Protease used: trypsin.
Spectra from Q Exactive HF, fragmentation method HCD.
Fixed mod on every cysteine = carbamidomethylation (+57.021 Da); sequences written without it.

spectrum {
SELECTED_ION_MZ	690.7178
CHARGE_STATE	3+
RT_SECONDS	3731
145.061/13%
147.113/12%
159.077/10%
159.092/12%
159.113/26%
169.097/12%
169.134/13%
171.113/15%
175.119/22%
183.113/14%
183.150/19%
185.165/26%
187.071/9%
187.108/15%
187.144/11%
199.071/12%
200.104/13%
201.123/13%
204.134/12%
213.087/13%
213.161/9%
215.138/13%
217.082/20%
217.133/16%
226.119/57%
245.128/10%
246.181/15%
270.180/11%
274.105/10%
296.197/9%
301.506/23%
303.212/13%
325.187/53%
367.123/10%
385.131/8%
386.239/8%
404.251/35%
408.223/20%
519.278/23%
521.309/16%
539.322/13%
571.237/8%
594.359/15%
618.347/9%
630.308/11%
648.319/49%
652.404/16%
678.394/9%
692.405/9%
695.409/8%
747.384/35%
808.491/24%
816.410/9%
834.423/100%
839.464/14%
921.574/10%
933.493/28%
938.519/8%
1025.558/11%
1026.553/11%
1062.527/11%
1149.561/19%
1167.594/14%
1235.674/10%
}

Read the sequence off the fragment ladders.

In neutral form, the 3+ precursor at m/z 690.7178 has a mass of 2069.132 Da.

The y series is read from the C-terminus and starts from water plus a proton (19.018):
y1 147.113: +128.095 = K
y2 246.181: +99.068 = V
y4 404.251: +158.070 = maybe A + S, or G + T; order not shown
y5 519.278: +115.027 = D
y6 648.319: +129.041 = E
y7 747.384: +99.065 = V
y8 834.423: +87.039 = S
y9 933.493: +99.070 = V
y10 1062.527: +129.034 = E
y11 1149.561: +87.034 = S
Gap from the last y ion to MH+: 920.58 = an unassigned stretch

b series from the N-terminal end, starting value H+ (1.007):
b2 171.113: +170.106 = maybe A + V, or G + L/I; order not shown
b3 270.180: +99.067 = V
b 594.359: +324.179 = an unassigned stretch
b 695.409: +101.050 = T
b 808.491: +113.082 = L/I
b 921.574: +113.083 = L/I

These singly charged ions give only part of the sequence: [gap 170.106]V[gap 324.179]TLLSEVSVED[gap 158.070]VK. Any L could be I.

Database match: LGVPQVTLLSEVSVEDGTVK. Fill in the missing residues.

170.106 = LG (calculated 170.106)
324.179 = PQV (calculated 324.180)
158.070 = GT (calculated 158.069)
Its calculated mass is 2069.126 Da, and the precursor gives 2069.132.

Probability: 99%
Explained peaks: 147.11 y1+, 171.11 b2+, 246.18 y2+, 270.18 b3+, 274.11 internal-DGT, 325.19 internal-VPQ, 386.24 y4-H2O+, 404.25 y4+, 519.28 y5+, 539.32 internal-PQVTL, 594.36 b6+, 630.31 y6-H2O+, 648.32 y6+, 652.40 internal-PQVTLL, 695.41 b7+, 747.38 y7+, 808.49 b8+, 816.41 y8-H2O+, 834.42 y8+, 921.57 b9+, 933.49 y9+, 1062.53 y10+, 1149.56 y11+